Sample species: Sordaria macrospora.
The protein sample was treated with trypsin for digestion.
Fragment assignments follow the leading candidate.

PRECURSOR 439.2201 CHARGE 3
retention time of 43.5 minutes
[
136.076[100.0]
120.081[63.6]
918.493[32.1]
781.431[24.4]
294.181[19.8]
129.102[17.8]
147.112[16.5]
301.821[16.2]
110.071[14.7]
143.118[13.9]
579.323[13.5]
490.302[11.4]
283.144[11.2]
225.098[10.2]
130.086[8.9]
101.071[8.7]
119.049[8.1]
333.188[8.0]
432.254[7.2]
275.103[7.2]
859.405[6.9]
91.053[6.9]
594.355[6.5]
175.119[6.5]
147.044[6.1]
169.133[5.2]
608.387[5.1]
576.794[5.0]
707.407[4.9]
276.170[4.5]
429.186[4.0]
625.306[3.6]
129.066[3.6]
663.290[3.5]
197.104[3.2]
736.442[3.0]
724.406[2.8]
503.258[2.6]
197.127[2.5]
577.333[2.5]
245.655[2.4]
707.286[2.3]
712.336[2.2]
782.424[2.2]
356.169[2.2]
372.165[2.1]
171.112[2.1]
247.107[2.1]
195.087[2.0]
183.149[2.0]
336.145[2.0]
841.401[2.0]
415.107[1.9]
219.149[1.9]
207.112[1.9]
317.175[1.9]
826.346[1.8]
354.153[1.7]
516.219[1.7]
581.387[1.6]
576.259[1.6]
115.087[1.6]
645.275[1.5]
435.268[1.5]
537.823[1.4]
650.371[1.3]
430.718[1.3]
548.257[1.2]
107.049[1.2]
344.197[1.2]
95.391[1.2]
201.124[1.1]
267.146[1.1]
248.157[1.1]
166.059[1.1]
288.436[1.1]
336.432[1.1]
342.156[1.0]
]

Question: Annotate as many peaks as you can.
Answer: y1 at 147.112; y2 at 294.181; y3++ at 197.127; y4 at 490.302; y4++ at 245.655; y5 at 577.333; y6 at 724.406; y7 at 781.431; y8 at 918.493; y9++ at 503.258; y10++ at 576.794; b7 at 826.346; y1-H2O at 129.102; y1-NH3 at 130.086; y2-H2O at 276.170; b10-H2O++ at 576.259; a2 at 283.144; int(HG) at 195.087; int(SH-CO) at 197.104; int(SH) at 225.098; int(HGF) at 342.156; int(PVF) at 344.197; int(FSH-H2O) at 354.153; int(FSH) at 372.165; int(FSHG) at 429.186; imm. H at 110.071; imm. F at 120.081; imm. Y at 136.076

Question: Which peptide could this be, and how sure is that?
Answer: YFSHGFSPVFK (99%)

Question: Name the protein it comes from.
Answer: Ketol-acid reductoisomerase, mitochondrial (SMACR_03111, A0A8S8ZUD5), residues 173 to 183.